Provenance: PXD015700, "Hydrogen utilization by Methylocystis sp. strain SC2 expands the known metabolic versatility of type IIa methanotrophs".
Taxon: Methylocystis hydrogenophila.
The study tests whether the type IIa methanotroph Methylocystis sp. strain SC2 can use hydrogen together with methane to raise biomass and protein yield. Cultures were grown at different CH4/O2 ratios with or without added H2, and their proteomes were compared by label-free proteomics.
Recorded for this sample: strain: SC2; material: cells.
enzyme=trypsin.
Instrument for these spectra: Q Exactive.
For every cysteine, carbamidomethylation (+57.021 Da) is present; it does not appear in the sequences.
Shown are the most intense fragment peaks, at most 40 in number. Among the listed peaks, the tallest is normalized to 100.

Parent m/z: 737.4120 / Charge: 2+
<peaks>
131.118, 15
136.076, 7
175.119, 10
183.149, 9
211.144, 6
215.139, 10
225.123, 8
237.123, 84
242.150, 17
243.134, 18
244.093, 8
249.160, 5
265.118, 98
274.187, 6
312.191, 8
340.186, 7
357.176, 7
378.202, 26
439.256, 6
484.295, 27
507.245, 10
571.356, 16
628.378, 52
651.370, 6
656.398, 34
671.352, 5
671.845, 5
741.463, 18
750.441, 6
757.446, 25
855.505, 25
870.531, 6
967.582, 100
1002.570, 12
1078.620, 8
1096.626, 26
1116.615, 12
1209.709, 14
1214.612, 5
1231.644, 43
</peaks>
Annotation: 656.40: y6, 757.45: y7, 870.53: y8, 967.58: y9, 484.30: y9++, 1096.63: y10, 1209.71: y11, 265.12: b2, 378.20: b3, 507.25: b4, 1078.62: y10-H2O, 237.12: a2, 183.15: PI-CO internal, 211.14: PI internal, 215.14: IT internal, 225.12: IE-H2O internal, 243.13: IE internal, 312.19: PIT internal, 340.19: IEP internal, 439.26: PEIV internal, 651.37: PITPEI internal, 136.08: Imm-Y
Likeliest peptide: TYIEPITPEIVAK
Confidence: 0.99
Runners-up: none
Mods: none; Precursor error: -2.2 ppm; Explained intensity: 67%; Protein: Carbamoyl phosphate synthase large chain (carB, A0A3G8M6W3); Position in protein: 64-76; Neutral mass: 1472.809 Da; Residues the ladder does not order: T1-Y2, P8-K13
Probably co-isolated: IQDNFNLGPSLVR, 2+, precursor 736.90. Ions: 175.12: y1, 242.15: b2, 274.19: y2, 357.18: b3, 571.36: y5, 628.38: y6, 741.46: y7, 855.51: y8, 1002.57: y9, 1116.62: y10, 1231.64: y11